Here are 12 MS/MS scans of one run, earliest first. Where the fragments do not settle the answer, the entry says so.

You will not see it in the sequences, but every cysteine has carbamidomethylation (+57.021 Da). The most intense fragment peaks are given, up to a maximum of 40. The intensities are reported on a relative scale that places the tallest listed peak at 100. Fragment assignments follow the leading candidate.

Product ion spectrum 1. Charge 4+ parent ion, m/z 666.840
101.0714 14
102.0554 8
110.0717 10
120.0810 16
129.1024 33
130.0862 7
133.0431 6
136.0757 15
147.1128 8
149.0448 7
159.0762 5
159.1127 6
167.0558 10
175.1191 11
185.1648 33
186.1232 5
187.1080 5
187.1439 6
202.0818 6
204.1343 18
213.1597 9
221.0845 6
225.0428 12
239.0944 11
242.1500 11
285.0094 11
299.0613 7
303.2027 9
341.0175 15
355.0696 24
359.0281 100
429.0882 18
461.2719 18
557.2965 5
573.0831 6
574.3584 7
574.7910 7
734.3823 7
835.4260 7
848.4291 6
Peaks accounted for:
147.1128	y1
204.1343	y2
303.2027	y3
461.2719	y5
574.3584	y6
734.3823	y7
848.4291	y8
213.1597	b2
129.1024	y1-H2O
130.0862	y1-NH3
186.1232	y2-H2O
187.1080	y2-NH3
835.4260	b16-NH3^2
185.1648	a2
101.0714	Q immonium
102.0554	E immonium
133.0431	C(cam) immonium
Sequence: VIQSADSKTKENVNATENCISAVGK via the M+1 peak
Chance of being right: 0.90
Mods: only the fixed ones; Cleavages seen: 8 of 24

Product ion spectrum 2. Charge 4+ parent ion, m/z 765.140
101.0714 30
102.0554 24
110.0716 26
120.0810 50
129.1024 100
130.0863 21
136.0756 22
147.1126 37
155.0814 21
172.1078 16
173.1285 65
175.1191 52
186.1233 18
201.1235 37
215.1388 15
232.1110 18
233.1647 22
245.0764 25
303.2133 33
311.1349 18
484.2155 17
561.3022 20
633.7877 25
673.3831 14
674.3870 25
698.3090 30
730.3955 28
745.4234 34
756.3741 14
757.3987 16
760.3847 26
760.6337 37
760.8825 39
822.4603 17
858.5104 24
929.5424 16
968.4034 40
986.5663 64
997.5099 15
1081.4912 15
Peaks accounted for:
175.1191	y1
303.2133	y2
561.3022	y4
674.3870	y5
745.4234	y6
858.5104	y7
929.5424	y8
986.5663	y9
673.3831	y13^2
730.3955	y14^2
822.4603	y16^2
757.3987	y15-NH3^2
311.1349	b3-NH3
968.4034	b8-NH3
484.2155	b8-H2O^2
1081.4912	b9-NH3
633.7877	b11-H2O^2
698.3090	b12-H2O^2
101.0714	a1
172.1078	a2
760.3847	precursor-H2O^4
760.6337	precursor-NH3^4
186.1233	internal GK
245.0764	internal DE
102.0554	E immonium
760.8825	precursor-NH3^4 M+1
Sequence: QAQQERDELADEIANSSGKGALALEEKR via the M+1 peak
Chance of being right: 0.90
Mods: none; Cleavages seen: 11 of 27

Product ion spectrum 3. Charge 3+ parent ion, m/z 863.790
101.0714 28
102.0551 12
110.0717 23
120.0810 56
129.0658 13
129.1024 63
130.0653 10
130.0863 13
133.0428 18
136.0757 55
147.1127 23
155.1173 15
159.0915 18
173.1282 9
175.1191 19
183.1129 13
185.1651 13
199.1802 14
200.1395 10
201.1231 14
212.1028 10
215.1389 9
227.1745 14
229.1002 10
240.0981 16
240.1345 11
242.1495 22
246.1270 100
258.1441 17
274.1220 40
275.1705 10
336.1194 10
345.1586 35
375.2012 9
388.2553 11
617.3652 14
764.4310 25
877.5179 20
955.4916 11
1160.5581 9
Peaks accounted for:
147.1127	y1
275.1705	y2
388.2553	y3
617.3652	y5
764.4310	y6
877.5179	y7
274.1220	b2
345.1586	b3
129.1024	y1-H2O
130.0863	y1-NH3
258.1441	y2-NH3
133.0428	a1
246.1270	a2
242.1495	internal LQ
101.0714	Q immonium
102.0551	E immonium
120.0810	F immonium
Sequence: CLAEQQKLQQENLQIFTQLQK via the M+1 peak
Chance of being right: 0.90
Mods: only the fixed ones; Cleavages seen: 8 of 20

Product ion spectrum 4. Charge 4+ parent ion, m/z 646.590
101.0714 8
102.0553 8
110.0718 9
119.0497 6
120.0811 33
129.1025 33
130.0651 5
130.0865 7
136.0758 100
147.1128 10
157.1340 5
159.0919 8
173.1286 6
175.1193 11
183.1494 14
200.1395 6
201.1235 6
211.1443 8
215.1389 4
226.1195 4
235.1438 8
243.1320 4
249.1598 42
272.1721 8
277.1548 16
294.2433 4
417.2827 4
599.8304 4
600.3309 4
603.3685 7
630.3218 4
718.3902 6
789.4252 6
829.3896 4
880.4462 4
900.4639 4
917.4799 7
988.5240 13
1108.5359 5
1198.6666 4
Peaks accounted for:
147.1128	y1
417.2827	y4
603.3685	y5
718.3902	y6
789.4252	y7
917.4799	y8
988.5240	y9
1198.6666	y11
599.8304	y11^2
277.1548	b2
129.1025	y1-H2O
130.0865	y1-NH3
900.4639	y8-NH3
249.1598	a2
183.1494	internal PL-CO
200.1395	internal AK
211.1443	internal PL
101.0714	Q immonium
120.0811	F immonium
136.0758	Y immonium
159.0919	W immonium
600.3309	y11^2 M+1
Sequence: YLYVDKNFINNPLAQADWAAKK via the M+1 peak
Chance of being right: 0.70
Runners-up: YLYVDKN[+0.9840]FINNPLAQADWAAKK (0.05); YLYVDKNFIN[+0.9840]NPLAQADWAAKK (0.05); YLYVDKNFINN[+0.9840]PLAQADWAAKK (0.05)

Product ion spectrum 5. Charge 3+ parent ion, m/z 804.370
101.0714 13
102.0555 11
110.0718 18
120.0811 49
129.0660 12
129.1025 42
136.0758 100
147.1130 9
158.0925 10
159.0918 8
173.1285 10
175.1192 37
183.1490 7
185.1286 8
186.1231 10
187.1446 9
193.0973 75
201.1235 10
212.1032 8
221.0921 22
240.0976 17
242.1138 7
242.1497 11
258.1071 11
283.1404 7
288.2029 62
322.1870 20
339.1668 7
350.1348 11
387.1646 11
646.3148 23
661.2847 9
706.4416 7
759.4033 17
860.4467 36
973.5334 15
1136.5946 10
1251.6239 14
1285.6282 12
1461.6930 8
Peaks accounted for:
175.1192	y1
288.2029	y2
646.3148	y5
759.4033	y6
860.4467	y7
973.5334	y8
1136.5946	y9
1251.6239	y10
221.0921	b2
350.1348	b3
158.0925	y1-NH3
193.0973	a2
186.1231	internal GK
102.0555	E immonium
120.0811	F immonium
136.0758	Y immonium
Sequence: GYEQ[+0.9840]FAYDGKDYLTLNEDLR
Chance of being right: 0.80
Runners-up: GYEQFAYDGKDYLTLNEDLR via the M+1 peak (0.20)
Either deamidation, or the instrument picked a heavier isotope.

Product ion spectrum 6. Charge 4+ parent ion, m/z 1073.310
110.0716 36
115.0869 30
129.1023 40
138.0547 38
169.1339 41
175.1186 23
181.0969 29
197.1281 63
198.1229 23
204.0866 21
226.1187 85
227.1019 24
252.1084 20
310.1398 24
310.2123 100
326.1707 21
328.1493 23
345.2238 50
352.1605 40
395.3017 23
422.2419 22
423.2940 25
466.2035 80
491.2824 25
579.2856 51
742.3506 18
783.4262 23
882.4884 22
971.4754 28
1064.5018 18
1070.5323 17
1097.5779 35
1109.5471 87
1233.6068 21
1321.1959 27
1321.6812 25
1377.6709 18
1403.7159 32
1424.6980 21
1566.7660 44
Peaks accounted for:
491.2824	y5
1377.6709	y13
1109.5471	y21^2
783.4262	b7
882.4884	b8
1097.5779	b10
129.1023	y1-H2O
Sequence: KEPEVTVVSQPTEPQPVLIPSININSDSGENKEEIGSLSK via the M+1 peak
Chance of being right: 0.60
Runners-up: another sequence or form (0.40)

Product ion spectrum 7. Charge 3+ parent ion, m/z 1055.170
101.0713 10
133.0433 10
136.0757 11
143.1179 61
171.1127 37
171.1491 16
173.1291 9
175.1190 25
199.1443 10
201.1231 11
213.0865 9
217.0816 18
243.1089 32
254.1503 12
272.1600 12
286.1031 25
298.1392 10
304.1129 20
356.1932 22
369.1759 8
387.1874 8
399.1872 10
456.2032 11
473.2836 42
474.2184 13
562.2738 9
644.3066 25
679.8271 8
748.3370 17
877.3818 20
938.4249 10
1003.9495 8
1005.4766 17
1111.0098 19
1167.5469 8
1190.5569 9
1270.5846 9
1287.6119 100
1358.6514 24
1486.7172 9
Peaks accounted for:
175.1190	y1
473.2836	y4
748.3370	y6
877.3818	y7
1005.4766	y8
1190.5569	y10
1287.6119	y11
644.3066	y11^2
1358.6514	y12
679.8271	y12^2
1486.7172	y13
938.4249	y16^2
1003.9495	y17^2
1111.0098	y19^2
1167.5469	y20^2
171.1127	b2
272.1600	b3
387.1874	b4
474.2184	b5
1270.5846	y11-NH3
254.1503	b3-H2O
369.1759	b4-H2O
143.1179	a2
173.1291	internal VT-CO
201.1231	internal VT
217.0816	internal TD
243.1089	internal NQ
286.1031	internal TDS-H2O
304.1129	internal TDS
356.1932	internal INQ
101.0713	Q immonium
133.0433	C(cam) immonium
Sequence: AVTDSINQLITMCTQQAPGQKECDNALR via the M+1 peak
Chance of being right: 0.70
Runners-up: AVTDSIN[+0.9840]QLITMCTQQAPGQKECDNALR (0.10); AVTDSINQ[+0.9840]LITMCTQQAPGQKECDNALR (0.05)

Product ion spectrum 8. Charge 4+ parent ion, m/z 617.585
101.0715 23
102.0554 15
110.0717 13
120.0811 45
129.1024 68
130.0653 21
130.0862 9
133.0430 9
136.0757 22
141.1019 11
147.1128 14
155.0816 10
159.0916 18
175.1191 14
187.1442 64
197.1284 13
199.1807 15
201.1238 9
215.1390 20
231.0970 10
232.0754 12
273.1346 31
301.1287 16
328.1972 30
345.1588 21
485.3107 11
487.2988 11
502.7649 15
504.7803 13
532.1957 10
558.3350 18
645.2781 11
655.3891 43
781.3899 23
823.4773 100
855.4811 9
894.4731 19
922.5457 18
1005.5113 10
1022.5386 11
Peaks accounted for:
147.1128	y1
487.2988	y4
558.3350	y5
655.3891	y6
328.1972	y6^2
823.4773	y8
922.5457	y9
855.4811	y17^2
301.1287	b2
532.1957	b4
645.2781	b5
129.1024	y1-H2O
130.0862	y1-NH3
273.1346	a2
345.1588	internal CAL
102.0554	E immonium
133.0430	C(cam) immonium
159.0916	W immonium
Sequence: NWCALITETAGSLKVPAPASRPK
Chance of being right: 0.90
Mods: only the fixed ones; Cleavages seen: 10 of 22

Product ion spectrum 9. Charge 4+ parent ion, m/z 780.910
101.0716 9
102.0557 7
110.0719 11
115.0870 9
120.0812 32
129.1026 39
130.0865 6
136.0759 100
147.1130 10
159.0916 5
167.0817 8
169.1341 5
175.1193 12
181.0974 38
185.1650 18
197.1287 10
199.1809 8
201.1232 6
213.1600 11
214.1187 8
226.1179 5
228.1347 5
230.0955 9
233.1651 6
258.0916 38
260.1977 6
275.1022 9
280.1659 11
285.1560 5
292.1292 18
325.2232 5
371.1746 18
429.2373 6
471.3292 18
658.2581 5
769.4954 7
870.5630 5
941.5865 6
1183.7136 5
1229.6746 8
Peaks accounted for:
147.1130	y1
471.3292	y4
769.4954	y7
941.5865	y9
1183.7136	y11
1229.6746	y22^2
292.1292	b2
129.1026	y1-H2O
130.0865	y1-NH3
275.1022	b2-NH3
371.1746	b3-H2O
325.2232	internal PVK
101.0716	Q immonium
102.0557	E immonium
136.0759	Y immonium
Sequence: YQPCLPSTQEDVINKYLEATGQLPVKK via the M+1 peak
Chance of being right: 0.90
Mods: only the fixed ones; Cleavages seen: 7 of 26

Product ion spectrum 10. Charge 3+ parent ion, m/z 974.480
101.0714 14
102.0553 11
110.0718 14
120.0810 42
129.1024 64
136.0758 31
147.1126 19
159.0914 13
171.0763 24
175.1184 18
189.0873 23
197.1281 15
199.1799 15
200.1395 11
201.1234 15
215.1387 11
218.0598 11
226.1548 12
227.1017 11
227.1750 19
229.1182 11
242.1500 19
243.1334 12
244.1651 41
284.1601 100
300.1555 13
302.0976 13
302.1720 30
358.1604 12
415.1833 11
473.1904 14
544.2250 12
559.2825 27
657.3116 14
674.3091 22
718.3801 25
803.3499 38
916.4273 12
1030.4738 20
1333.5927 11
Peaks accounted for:
147.1126	y1
244.1651	y2
559.2825	y5
674.3091	y6
803.3499	y7
916.4273	y8
1030.4738	y9
1333.5927	y12
189.0873	b2
302.1720	b3
129.1024	y1-H2O
226.1548	y2-H2O
171.0763	b2-H2O
284.1601	b3-H2O
197.1281	internal TL-H2O
199.1799	internal LL-CO
201.1234	internal DL-CO
215.1387	internal TL
227.1750	internal LL
229.1182	internal DL
243.1334	internal LE
300.1555	internal LAD
302.0976	internal ADD
358.1604	internal DLE
415.1833	internal LADD
473.1904	internal DDLE
102.0553	E immonium
120.0810	F immonium
Sequence: STLLADDLEIKLFESSENIEDSNNPK
Chance of being right: 0.90
Mods: none; Cleavages seen: 10 of 25

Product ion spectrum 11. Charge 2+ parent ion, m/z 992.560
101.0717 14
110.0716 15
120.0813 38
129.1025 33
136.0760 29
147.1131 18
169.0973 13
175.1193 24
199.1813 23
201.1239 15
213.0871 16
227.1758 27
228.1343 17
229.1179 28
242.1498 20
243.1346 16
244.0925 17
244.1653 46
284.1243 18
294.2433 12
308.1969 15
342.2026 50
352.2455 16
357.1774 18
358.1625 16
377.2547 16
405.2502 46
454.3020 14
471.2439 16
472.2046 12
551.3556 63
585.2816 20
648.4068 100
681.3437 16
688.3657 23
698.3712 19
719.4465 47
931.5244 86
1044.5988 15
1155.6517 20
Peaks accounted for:
147.1131	y1
244.1653	y2
454.3020	y4
551.3556	y5
648.4068	y6
719.4465	y7
931.5244	y9
1044.5988	y10
227.1758	b2
342.2026	b3
698.3712	b6
129.1025	y1-H2O
681.3437	b6-NH3
199.1813	a2
169.0973	internal AP
201.1239	internal LD-CO
213.0871	internal PD
228.1343	internal NI
229.1179	internal LD
242.1498	internal IQ
243.1346	internal LE
244.0925	internal EN
284.1243	internal PDA
308.1969	internal PPI
357.1774	internal LEN
358.1625	internal DLE
405.2502	internal PPPI
471.2439	internal LDLE
472.2046	internal DLEN
101.0717	Q immonium
Sequence: LLDLENIQIPDAPPPIPK via the M+1 peak
Chance of being right: 0.90
Mods: none; Cleavages seen: 11 of 17

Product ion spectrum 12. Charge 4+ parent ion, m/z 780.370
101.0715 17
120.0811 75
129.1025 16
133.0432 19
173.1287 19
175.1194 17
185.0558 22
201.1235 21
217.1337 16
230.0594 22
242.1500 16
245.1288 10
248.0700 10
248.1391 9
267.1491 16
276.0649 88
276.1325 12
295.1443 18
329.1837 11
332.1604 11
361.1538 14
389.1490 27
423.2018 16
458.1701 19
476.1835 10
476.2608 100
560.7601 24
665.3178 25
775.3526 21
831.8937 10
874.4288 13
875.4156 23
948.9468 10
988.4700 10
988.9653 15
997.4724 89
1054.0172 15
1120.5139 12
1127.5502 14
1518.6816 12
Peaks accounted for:
175.1194	y1
476.2608	y4
1120.5139	y11
560.7601	y11^2
775.3526	y15^2
831.8937	y16^2
875.4156	y17^2
948.9468	y18^2
997.4724	y19^2
665.3178	y19^3
1054.0172	y20^2
1127.5502	y21^2
276.0649	b2
389.1490	b3
476.1835	b4
988.4700	y19-H2O^2
988.9653	y19-NH3^2
458.1701	b4-H2O
133.0432	a1
248.0700	a2
361.1538	a3
173.1287	internal IS-CO
201.1235	internal IS
217.1337	internal PF-CO
245.1288	internal PF
267.1491	internal FF-CO
295.1443	internal FF
332.1604	internal PFS
120.0811	F immonium
Sequence: CDISLQ[+0.9840]FFLPFSLGKEDGSGDRGDGPFR
Chance of being right: 0.75
Runners-up: CDISLQFFLPFSLGKEDGSGDRGDGPFR via the M+1 peak (0.15)
Either deamidation, or the instrument picked a heavier isotope.

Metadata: Taxon: Homo sapiens. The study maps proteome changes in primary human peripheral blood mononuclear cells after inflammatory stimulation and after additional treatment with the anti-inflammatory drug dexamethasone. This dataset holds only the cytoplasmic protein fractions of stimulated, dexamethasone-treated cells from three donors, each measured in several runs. The proteins were cleaved with trypsin. MS/MS fragmentation: HCD.